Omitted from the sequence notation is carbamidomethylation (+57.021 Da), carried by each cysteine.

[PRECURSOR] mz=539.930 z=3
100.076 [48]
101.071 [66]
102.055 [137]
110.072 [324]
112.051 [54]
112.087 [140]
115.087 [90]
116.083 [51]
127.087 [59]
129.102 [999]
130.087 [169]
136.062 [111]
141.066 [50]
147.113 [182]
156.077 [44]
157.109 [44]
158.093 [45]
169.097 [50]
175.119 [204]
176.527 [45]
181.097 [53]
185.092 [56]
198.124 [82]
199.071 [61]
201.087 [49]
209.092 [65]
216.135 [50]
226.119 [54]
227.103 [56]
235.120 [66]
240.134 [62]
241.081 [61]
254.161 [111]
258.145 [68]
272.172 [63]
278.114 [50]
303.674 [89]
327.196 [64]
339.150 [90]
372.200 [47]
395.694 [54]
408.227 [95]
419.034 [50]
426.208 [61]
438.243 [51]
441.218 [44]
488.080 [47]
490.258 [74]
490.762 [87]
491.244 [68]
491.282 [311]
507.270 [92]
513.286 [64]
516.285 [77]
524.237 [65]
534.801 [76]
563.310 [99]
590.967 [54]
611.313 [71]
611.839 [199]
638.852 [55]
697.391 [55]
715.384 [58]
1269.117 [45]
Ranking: unidentified

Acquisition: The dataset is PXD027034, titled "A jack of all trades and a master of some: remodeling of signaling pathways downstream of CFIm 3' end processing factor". organism=Homo sapiens. Recorded for this sample: material: cultured cells (cell line). Spectrometer: Q Exactive HF.